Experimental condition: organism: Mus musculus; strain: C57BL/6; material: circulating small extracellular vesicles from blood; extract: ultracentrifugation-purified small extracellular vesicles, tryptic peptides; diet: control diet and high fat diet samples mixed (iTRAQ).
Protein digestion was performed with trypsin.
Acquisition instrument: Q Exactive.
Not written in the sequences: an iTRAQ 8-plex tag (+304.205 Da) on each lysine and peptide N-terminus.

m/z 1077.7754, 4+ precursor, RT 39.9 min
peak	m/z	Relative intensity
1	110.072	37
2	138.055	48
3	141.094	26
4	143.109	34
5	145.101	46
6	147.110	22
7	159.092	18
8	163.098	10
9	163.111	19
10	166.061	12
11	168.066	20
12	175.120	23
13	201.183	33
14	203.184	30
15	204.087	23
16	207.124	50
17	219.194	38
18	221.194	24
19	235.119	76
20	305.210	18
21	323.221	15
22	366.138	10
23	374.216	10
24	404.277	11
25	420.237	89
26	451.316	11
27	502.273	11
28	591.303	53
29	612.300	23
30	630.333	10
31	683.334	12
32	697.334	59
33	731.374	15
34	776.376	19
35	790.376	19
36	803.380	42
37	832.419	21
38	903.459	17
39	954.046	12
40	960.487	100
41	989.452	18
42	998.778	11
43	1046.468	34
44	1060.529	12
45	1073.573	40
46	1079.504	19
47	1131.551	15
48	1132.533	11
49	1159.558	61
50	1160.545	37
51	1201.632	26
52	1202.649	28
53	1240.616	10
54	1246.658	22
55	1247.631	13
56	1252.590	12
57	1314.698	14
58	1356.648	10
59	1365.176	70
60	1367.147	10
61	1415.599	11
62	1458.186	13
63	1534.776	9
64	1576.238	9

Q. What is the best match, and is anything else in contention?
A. N[Deamidated]GNPN[Deamidated]GEGLPHWPEYDEKEGYLQIGATTQQAQR, confident, 98%

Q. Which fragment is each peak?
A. 175.120 = y1, 374.216 = y3, 502.273 = y4, 630.333 = y5, 731.374 = y6, 832.419 = y7, 903.459 = y8, 960.487 = y9, 1073.573 = y10, 1201.632 = y11, 1314.698 = y12, 1534.776 = y14, 1365.176 = y21²⁺, 420.237 = b1, 591.303 = b3, 803.380 = b5, 989.452 = b7, 1046.468 = b8, 1159.558 = b9, 697.334 = b11²⁺, 790.376 = b12²⁺, 1356.648 = y21-NH3²⁺, 1131.551 = a9, 207.124 = internal-PH-CO, 235.119 = internal-PH, 110.072 = Imm-H, 159.092 = Imm-W, 305.210 = whole tag

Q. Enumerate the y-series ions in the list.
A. y1, y3, y4, y5, y6, y7, y8, y9, y10, y11, y12, y14 and y21.

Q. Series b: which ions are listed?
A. b1, b3, b5, b7, b8, b9, b11 and b12.